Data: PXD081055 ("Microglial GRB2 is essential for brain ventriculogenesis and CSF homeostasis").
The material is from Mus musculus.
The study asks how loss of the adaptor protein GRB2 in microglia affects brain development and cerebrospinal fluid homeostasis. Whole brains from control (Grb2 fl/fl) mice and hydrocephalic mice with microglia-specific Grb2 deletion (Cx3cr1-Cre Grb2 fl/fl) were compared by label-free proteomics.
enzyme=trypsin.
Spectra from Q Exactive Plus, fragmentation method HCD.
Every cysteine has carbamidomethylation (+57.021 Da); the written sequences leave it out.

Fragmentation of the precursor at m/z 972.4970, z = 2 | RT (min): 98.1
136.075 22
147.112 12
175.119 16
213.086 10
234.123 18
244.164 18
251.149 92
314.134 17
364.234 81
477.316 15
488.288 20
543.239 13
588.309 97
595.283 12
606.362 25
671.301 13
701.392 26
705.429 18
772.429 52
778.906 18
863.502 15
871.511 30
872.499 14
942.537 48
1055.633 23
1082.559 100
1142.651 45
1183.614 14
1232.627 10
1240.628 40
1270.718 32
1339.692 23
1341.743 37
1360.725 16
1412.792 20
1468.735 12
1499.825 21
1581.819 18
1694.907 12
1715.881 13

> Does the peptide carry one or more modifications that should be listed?
The answer is no.

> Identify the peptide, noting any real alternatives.
MPSESAAQSLAVALPSQTR
Chance of being right: 0.99

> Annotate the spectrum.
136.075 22 ?
147.112 12 ?
175.119 16 y1
213.086 10 ?
234.123 18 ?
244.164 18 ?
251.149 92 ?
314.134 17 internal PSE
364.234 81 ?
477.316 15 ?
488.288 20 ?
543.239 13 internal PSESAA
588.309 97 y5
595.283 12 ?
606.362 25 ?
671.301 13 ?
701.392 26 y6
705.429 18 ?
772.429 52 y7
778.906 18 ?
863.502 15 ?
871.511 30 y8
872.499 14 ?
942.537 48 y9
1055.633 23 y10
1082.559 100 ?
1142.651 45 y11
1183.614 14 ?
1232.627 10 ?
1240.628 40 ?
1270.718 32 y12
1339.692 23 ?
1341.743 37 y13
1360.725 16 ?
1412.792 20 y14
1468.735 12 ?
1499.825 21 y15
1581.819 18 ?
1694.907 12 ?
1715.881 13 y17
Likely also present: LHIIEVGTPPTGNQPFPK/2 at m/z 973.03, with 147.112 -> y1, 244.164 -> y2, 251.149 -> b2, 364.234 -> b3, 477.316 -> b4, 488.288 -> y4, 606.362 -> b5, 705.429 -> b6, 863.502 -> b8, 1082.559 -> y10, 1183.614 -> y11, 1240.628 -> y12, 1468.735 -> y14, 1581.819 -> y15, 1694.907 -> y16